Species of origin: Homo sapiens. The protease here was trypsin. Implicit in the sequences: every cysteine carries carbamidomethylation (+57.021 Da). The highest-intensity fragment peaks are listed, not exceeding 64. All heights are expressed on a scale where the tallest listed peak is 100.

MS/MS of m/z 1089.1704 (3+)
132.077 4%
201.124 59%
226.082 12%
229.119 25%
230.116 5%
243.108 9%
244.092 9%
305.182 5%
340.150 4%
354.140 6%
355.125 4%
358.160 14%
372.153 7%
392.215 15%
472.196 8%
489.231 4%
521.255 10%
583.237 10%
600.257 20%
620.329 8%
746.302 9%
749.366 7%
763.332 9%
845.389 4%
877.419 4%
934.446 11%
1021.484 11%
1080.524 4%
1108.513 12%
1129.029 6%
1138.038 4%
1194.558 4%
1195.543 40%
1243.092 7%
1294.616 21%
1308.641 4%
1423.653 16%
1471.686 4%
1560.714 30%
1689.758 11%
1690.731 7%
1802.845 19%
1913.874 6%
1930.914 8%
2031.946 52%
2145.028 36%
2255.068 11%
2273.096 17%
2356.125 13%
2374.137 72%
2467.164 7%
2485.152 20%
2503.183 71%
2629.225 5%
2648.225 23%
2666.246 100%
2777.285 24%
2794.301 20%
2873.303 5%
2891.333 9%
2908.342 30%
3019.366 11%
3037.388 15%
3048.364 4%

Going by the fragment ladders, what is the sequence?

Precursor (3+) at m/z 1089.1704: neutral mass 3264.489 Da.

y ladder, read from the C-terminal end, beginning with water plus a proton (19.018):
y(n) 305.182: +286.164 = a stretch of undetermined residues
y(n) 392.215: +87.033 = S
y(n) 521.255: +129.040 = perhaps E
y(n) 620.329: +99.074 = V
y(n) 749.366: +129.037 = E
y(n) 877.419: +128.053 = Q
y(n) 934.446: +57.027 = G
y(n) 1021.484: +87.038 = S
y(n) 1108.513: +87.029 = S
y(n) 1195.543: +87.030 = S
y(n) 1294.616: +99.073 = V
y(n) 1423.653: +129.037 = E
y(n) 1560.714: +137.061 = H
y(n) 1689.758: +129.044 = E
y(n) 1802.845: +113.087 = L/I
y(n) 1930.914: +128.069 = Q
y(n) 2031.946: +101.032 = T
y(n) 2145.028: +113.082 = L/I
y(n) 2273.096: +128.068 = Q
y(n) 2374.137: +101.041 = T
y(n) 2503.183: +129.046 = E
y(n) 2666.246: +163.063 = Y
y(n) 2794.301: +128.055 = Q
y(n) 2908.342: +114.041 = N
y(n) 3037.388: +129.046 = E
Mass difference, last y ion to MH+: 228.11 = possibly D + L/I, or E + V, or M + P

b ladder from the N-terminus, baseline proton = 1.007:
b2 229.119: +228.112 = possibly D + L/I, or E + V, or M + P
b3 358.160: +129.041 = E
b5 600.257: +242.097 = possibly N + Q
b6 763.332: +163.075 = Y
b(n) 3048.364: +2285.032 = a stretch of undetermined residues
Last b ion to MH+ minus water: 199.12 = possibly A + K

Between the cleavages of b 3048.364 and y 305.182, by the precursor mass: 87.04 = S

These steps get as far as {228.112}ENQYETQLTQLEHEVSSSGQEV{129.040}SS{199.12}, leaving the gaps open. Each L may be isoleucine.

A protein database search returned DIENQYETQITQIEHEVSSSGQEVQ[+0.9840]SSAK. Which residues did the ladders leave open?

DI accounts for the 228.112 gap (calc. 228.111).
Q[+0.9840] accounts for the 129.040 gap (calc. 129.043).
AK accounts for the 199.12 gap (calc. 199.132).
The whole peptide comes to 3264.491 Da, against 3264.489 measured.

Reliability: 0.98
Peak identities: 201.124 -> a2; 226.082 -> EN-H2O internal; 229.119 -> b2; 230.116 -> TQ internal; 243.108 -> NQ internal; 244.092 -> EN internal; 305.182 -> y3; 340.150 -> b3-H2O; 354.140 -> ENQ-H2O internal; 358.160 -> b3; 372.153 -> ENQ internal; 392.215 -> y4; 521.255 -> y5; 583.237 -> b5-NH3; 600.257 -> b5; 620.329 -> y6; 746.302 -> b6-NH3; 749.366 -> y7; 763.332 -> b6; 845.389 -> y16++; 877.419 -> y8; 934.446 -> y9; 1021.484 -> y10; 1108.513 -> y11; 1195.543 -> y12; 1243.092 -> y23-H2O++; 1294.616 -> y13; 1423.653 -> y14; 1560.714 -> y15; 1689.758 -> y16; 1802.845 -> y17; 1913.874 -> y18-NH3; 1930.914 -> y18; 2031.946 -> y19; 2145.028 -> y20; 2255.068 -> y21-H2O; 2273.096 -> y21; 2356.125 -> y22-H2O; 2374.137 -> y22; 2485.152 -> y23-H2O; 2503.183 -> y23; 2648.225 -> y24-H2O; 2666.246 -> y24; 2777.285 -> y25-NH3; 2794.301 -> y25; 2891.333 -> y26-NH3; 2908.342 -> y26; 3019.366 -> y27-H2O; 3037.388 -> y27; 3048.364 -> b27